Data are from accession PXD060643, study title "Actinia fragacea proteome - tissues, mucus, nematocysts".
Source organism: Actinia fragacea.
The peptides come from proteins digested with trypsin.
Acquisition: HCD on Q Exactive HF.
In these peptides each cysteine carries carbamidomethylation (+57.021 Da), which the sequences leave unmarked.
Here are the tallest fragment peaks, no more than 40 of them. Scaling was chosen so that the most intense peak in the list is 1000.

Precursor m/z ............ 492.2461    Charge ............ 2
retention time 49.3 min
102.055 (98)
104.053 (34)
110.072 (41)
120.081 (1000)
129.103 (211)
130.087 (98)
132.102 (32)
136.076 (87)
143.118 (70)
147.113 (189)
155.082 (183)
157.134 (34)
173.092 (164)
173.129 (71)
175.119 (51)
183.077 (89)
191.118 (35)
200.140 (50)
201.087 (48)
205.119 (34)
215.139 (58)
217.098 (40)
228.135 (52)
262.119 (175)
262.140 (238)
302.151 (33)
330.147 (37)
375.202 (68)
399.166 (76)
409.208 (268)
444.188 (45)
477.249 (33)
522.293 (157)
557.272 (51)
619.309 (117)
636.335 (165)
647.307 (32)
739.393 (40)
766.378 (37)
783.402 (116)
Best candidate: EAFNLFDK, 99%
Modified residues: none
Theoretical neutral mass: 982.4760 Da
Precursor mass error: +1.7 ppm
Intensity explained: 78%
Cleavages seen: 6 of 7
Neutral mass: 982.478 Da
Residues whose order the peaks leave open: E1-A2
Annotation: 147.113 [y1] | 262.140 [y2] | 409.208 [y3] | 522.293 [y4] | 636.335 [y5] | 783.402 [y6] | 201.087 [b2] | 129.103 [y1-18] | 130.087 [y1-17] | 619.309 [y5-17] | 766.378 [y6-17] | 183.077 [b2-18] | 330.147 [b3-18] | 444.188 [b4-18] | 557.272 [b5-18] | 102.055 [a1] | 173.092 [a2] | 200.140 [int. NL-28] | 228.135 [int. NL] | 262.119 [int. FN] | 375.202 [int. FNL] | 120.081 [immonium F]